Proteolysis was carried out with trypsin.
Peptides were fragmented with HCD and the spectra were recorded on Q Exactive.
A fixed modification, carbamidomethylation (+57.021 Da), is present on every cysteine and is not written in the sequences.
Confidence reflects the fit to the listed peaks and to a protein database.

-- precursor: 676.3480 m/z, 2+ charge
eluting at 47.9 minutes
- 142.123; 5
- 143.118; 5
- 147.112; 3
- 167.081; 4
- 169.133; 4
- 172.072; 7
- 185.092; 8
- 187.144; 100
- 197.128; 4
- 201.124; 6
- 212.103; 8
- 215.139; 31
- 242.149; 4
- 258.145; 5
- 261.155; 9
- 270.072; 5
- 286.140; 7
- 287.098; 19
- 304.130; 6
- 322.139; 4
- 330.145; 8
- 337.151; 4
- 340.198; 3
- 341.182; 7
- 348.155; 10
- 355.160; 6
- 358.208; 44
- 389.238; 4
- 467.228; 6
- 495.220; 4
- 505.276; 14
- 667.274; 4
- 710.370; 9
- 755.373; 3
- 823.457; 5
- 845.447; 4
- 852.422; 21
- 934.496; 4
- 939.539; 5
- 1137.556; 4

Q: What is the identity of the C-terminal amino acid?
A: That is lysine (K).

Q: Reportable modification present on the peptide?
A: No modifications to list.

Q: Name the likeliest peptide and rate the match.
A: TILGDPSYFPNK, probability 99%

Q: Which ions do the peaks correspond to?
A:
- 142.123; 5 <unknown>
- 143.118; 5 <unknown>
- 147.112; 3 <y1>
- 167.081; 4 <internal PS-H2O>
- 169.133; 4 <unknown>
- 172.072; 7 <unknown>
- 185.092; 8 <internal PS>
- 187.144; 100 <a2>
- 197.128; 4 <b2-H2O>
- 201.124; 6 <unknown>
- 212.103; 8 <internal PN>
- 215.139; 31 <b2>
- 242.149; 4 <unknown>
- 258.145; 5 <unknown>
- 261.155; 9 <y2>
- 270.072; 5 <unknown>
- 286.140; 7 <internal LGD>
- 287.098; 19 <unknown>
- 304.130; 6 <unknown>
- 322.139; 4 <unknown>
- 330.145; 8 <internal PSY-H2O>
- 337.151; 4 <unknown>
- 340.198; 3 <y3-H2O>
- 341.182; 7 <y3-NH3>
- 348.155; 10 <internal PSY>
- 355.160; 6 <unknown>
- 358.208; 44 <y3>
- 389.238; 4 <unknown>
- 467.228; 6 <unknown>
- 495.220; 4 <internal PSYF>
- 505.276; 14 <y4>
- 667.274; 4 <unknown>
- 710.370; 9 <unknown>
- 755.373; 3 <y6>
- 823.457; 5 <unknown>
- 845.447; 4 <unknown>
- 852.422; 21 <y7>
- 934.496; 4 <unknown>
- 939.539; 5 <unknown>
- 1137.556; 4 <y10>

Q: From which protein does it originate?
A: Rab GDP dissociation inhibitor (MMYC01_210451, A0A175VNN4), residues 299 to 310.